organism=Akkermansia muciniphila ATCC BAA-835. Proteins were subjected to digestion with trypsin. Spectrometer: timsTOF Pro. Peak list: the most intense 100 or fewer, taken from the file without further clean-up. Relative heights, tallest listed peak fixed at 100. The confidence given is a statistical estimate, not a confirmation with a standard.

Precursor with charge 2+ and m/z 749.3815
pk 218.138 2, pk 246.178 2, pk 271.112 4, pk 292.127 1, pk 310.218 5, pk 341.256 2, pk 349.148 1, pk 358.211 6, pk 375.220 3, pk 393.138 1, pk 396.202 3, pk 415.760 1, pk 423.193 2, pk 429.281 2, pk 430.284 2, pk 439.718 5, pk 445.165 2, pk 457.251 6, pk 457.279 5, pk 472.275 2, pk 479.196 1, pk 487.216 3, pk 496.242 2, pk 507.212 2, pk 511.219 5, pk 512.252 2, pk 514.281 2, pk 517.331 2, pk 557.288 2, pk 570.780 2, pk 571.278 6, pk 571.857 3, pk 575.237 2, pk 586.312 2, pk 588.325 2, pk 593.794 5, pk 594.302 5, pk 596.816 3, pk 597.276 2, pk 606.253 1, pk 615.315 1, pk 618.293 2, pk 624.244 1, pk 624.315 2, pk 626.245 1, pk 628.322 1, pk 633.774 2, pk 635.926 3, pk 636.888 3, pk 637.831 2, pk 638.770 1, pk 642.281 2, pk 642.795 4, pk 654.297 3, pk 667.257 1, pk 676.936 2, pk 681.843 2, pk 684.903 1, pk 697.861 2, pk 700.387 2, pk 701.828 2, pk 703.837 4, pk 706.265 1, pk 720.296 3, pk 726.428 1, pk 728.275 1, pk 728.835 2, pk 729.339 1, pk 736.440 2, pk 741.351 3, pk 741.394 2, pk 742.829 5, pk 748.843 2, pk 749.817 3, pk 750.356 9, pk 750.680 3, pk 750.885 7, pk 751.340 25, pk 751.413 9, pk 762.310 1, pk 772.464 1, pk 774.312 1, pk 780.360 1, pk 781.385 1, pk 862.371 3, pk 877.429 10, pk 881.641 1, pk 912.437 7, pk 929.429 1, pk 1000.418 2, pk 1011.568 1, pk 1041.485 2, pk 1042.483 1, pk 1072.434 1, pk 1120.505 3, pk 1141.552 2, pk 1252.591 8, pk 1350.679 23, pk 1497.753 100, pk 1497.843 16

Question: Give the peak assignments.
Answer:
1497.753: prec
1350.679: y(12)
877.429: b(8)-H2O
1252.591: b(11)
912.437: y(8)
358.211: b(3)
457.279: b(4)
375.220: y(3)
586.312: b(5)
1041.485: y(9)
570.780: y(10) 2+
246.178: y(2)
429.281: a(4)
1042.483: y(9) isotope

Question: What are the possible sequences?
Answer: FPLVEGDHLDEVK, 99%